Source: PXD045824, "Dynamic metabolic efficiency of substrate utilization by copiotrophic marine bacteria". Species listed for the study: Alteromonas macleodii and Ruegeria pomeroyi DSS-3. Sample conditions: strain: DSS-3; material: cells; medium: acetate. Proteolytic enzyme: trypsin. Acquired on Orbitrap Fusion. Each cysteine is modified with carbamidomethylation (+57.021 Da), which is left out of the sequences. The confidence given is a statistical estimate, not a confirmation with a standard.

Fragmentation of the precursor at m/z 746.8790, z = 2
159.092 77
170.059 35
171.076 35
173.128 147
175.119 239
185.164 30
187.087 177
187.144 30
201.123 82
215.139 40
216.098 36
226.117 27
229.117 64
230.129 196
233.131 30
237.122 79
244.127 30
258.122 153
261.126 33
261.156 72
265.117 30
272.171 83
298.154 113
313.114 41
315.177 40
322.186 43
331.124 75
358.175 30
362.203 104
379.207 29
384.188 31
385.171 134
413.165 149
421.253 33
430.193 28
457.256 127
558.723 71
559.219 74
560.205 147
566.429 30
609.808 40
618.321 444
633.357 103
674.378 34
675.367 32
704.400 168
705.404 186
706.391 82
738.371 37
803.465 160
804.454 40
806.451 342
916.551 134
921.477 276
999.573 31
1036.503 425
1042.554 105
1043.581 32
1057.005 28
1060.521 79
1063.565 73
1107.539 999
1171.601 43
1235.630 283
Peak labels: 175.119 -> y1, 322.186 -> y2, 421.253 -> y3, 705.404 -> y6, 806.451 -> y7, 921.477 -> y8, 1036.503 -> y9, 1107.539 -> y10, 1235.630 -> y11, 618.321 -> y11²⁺, 258.122 -> b2, 457.256 -> b4, 609.808 -> y11-NH3²⁺, 230.129 -> a2, 738.371 -> prec-NH3²⁺, 430.193 -> internal-KADD, 159.092 -> immonium W
Candidate sequences:
* AWKADDTGNLVFR [very high, 99%]
Mods: none | Calculated monoisotopic mass: 1491.7470 Da | Precursor error: -2.4 ppm | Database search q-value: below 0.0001 | Measured neutral mass: 1491.743 Da | Residues the ladder does not order: A1-W2, G8-L10